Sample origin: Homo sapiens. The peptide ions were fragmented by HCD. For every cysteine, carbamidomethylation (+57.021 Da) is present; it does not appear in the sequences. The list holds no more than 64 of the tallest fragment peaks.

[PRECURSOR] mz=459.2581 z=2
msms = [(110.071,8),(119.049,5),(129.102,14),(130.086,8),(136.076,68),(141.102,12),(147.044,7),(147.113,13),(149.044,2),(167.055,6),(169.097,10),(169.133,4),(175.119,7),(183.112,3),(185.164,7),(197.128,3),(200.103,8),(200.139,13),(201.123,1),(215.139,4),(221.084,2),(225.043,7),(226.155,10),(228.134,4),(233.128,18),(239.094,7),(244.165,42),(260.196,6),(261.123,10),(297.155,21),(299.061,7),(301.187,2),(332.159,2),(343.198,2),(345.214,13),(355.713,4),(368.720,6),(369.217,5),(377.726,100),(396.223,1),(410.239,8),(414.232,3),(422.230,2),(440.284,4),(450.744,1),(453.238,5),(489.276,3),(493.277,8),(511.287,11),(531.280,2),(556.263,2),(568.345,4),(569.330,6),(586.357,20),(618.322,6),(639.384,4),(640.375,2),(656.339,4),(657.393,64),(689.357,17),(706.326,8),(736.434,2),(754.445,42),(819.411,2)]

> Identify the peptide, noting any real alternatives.
  YPAQITPK - near certain, 99%

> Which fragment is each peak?
y1-H2O+ = 129.102, y1-NH3+ = 130.086, Y immonium = 136.076, int(PA-CO) = 141.102, y1+ = 147.113, int(PA) = 169.097, int(IT-H2O) = 197.128, int(AQ) = 200.103, int(IT) = 215.139, y2-H2O+ = 226.155, a2+ = 233.128, y2+ = 244.165, b2+ = 261.123, int(PAQ) = 297.155, b3+ = 332.159, int(QIT) = 343.198, y3+ = 345.214, y7-H2O++ = 368.720, y7-NH3++ = 369.217, y7++ = 377.726, int(PAQI) = 410.239, int(AQIT) = 414.232, y4-H2O+ = 440.284, precursor-NH3++ = 450.744, int(PAQIT) = 511.287, y5-H2O+ = 568.345, y5-NH3+ = 569.330, y5+ = 586.357, y6-H2O+ = 639.384, b6-H2O+ = 656.339, y6+ = 657.393, y7-H2O+ = 736.434, y7+ = 754.445

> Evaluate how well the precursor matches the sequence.
Since the calculated m/z is 459.2582, the error works out to -0.2 ppm.

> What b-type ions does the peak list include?
b2 and b3.

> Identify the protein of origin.
tRNA-dihydrouridine(20) synthase [NAD(P)+]-like (DUS2, Q9NX74), residues 364 to 371.

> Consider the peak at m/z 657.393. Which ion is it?
The ion at m/z 657.393 is y6+, corresponding to the last 6 residues (AQITPK), charge 1+.